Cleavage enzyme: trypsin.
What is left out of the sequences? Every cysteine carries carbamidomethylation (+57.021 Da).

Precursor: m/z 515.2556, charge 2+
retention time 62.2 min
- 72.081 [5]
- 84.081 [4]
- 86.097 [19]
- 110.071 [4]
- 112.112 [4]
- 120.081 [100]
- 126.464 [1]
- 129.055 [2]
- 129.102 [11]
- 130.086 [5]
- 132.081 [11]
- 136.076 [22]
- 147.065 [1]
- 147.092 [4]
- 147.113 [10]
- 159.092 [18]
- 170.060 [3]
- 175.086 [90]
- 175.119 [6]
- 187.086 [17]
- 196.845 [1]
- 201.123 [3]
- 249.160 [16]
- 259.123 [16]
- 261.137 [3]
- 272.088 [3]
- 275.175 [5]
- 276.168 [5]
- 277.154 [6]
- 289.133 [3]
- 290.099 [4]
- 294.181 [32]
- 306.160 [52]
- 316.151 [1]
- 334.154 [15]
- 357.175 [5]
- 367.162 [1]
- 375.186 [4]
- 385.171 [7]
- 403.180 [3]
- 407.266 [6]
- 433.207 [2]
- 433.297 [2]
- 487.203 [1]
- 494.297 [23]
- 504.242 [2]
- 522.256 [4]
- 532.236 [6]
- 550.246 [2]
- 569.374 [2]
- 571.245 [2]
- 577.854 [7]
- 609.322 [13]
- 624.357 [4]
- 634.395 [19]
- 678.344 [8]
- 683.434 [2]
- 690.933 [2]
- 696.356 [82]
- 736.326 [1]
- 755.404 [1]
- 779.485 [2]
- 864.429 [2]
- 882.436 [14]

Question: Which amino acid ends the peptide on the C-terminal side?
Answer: Lysine, i.e. K.

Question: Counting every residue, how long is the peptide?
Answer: Residue count: 8.

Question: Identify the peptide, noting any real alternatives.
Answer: FWSN[Deamidated]SIFK
Assignment confidence: almost certain

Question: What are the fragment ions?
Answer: 84.081 imm. K-NH3, 86.097 imm. L/I, 120.081 imm. F, 129.102 y1-H2O, 130.086 y1-NH3, 147.113 y1, 159.092 imm. W, 201.123 internal-SI, 272.088 internal-SN[Deamidated]S-H2O, 276.168 y2-H2O, 277.154 y2-NH3, 290.099 internal-SN[Deamidated]S, 294.181 y2, 306.160 a2, 316.151 internal-N[Deamidated]SI, 334.154 b2, 403.180 b3-H2O, 407.266 y3, 433.207 y7-NH3++, 494.297 y4, 609.322 y5, 678.344 y6-H2O, 696.356 y6, 736.326 b6, 864.429 y7-H2O, 882.436 y7

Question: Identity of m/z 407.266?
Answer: The peak at m/z 407.266 is assigned to y3, which represents the last 3 residues (IFK), charge 1+.

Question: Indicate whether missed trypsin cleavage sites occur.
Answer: No site was missed.